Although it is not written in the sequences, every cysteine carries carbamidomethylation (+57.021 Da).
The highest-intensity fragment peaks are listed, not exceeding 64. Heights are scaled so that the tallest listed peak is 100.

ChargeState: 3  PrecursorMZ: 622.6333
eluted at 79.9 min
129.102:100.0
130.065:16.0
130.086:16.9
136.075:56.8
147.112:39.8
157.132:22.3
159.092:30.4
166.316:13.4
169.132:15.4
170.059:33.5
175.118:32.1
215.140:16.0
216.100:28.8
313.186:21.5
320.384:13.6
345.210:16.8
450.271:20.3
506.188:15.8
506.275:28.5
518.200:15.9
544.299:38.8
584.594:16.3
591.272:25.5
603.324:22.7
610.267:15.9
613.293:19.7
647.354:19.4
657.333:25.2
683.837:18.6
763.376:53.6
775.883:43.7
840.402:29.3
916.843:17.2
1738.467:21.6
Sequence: WEGQYDPVKGAEIMSR
Probability correct: 90%
Other contenders: none
Elemental formula: C82H124N22O26S; Precursor error: +0.2 ppm; Explained intensity: 34%; Cleavages seen: 6 of 15; Protein's organism: Bacillus atrophaeus; Measured neutral mass: 1864.878 Da
Peak annotations:
mz,ion
136.08,Y immonium
159.09,W immonium
175.12,y1
506.28,y4
544.30,y10 2+
763.38,y7
775.88,y14 2+
840.40,y15 2+

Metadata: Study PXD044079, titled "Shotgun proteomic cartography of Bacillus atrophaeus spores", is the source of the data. Material from Bacillus atrophaeus ATCC 9372 was analysed. Experimental condition: strain: ATCC 9372; material: spores; extract: SDS-PAGE single band, trypsin digest. Cleavage enzyme: trypsin. Instrument used: Q Exactive HF.